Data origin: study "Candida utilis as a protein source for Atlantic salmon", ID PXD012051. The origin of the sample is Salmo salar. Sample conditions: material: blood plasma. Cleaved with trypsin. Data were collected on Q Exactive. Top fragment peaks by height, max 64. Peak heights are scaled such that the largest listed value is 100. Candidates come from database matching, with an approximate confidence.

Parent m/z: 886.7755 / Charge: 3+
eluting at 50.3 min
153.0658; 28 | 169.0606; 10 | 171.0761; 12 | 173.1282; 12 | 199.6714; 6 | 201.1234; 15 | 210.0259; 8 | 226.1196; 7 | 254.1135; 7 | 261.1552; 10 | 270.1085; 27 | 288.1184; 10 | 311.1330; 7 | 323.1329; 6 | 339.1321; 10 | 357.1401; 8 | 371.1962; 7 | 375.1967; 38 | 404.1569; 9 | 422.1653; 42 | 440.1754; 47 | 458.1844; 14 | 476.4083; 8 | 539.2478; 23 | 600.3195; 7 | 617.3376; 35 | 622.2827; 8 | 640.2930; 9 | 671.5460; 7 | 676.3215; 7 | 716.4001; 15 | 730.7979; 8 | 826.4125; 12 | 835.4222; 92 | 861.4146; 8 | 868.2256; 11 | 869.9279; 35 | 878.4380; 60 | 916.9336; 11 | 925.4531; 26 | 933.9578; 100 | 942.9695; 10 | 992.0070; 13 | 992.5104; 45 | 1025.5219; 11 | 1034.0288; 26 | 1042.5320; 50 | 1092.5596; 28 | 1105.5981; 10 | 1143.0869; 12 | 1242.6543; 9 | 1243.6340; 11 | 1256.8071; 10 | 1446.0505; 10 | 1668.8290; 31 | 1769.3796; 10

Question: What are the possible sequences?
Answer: EGTSTVTVQSPSGGQHLFEVNKNNK, secure

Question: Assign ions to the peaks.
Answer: 261.1552 (y(2)); 375.1967 (y(3)); 617.3376 (y(5)); 716.4001 (y(6)); 992.5104 (y(8)); 1105.5981 (y(9)); 1242.6543 (y(10)); 1668.8290 (y(15)); 878.4380 (y(16)^2); 992.0070 (y(18)^2); 1042.5320 (y(19)^2); 288.1184 (b(3)); 676.3215 (b(7)); 600.3195 (y(5)-NH3); 826.4125 (y(15)-NH3^2); 869.9279 (y(16)-NH3^2); 933.9578 (y(17)-NH3^2); 1034.0288 (y(19)-NH3^2); 169.0606 (b(2)-H2O); 270.1085 (b(3)-H2O); 357.1401 (b(4)-H2O); 458.1844 (b(5)-H2O); 173.1282 (internal-TV-CO); 201.1234 (internal-TV)

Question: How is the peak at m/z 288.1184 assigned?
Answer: m/z 288.1184: b(3), the first 3 residues (EGT), charge 1+.

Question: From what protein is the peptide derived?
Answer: Alpha-2-macroglobulin (LOC106612537, A0ABM3FAY5), residues 1276 to 1300; it is shared, with other genes numbering 1.

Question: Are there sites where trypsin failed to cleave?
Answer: 1, located after K22.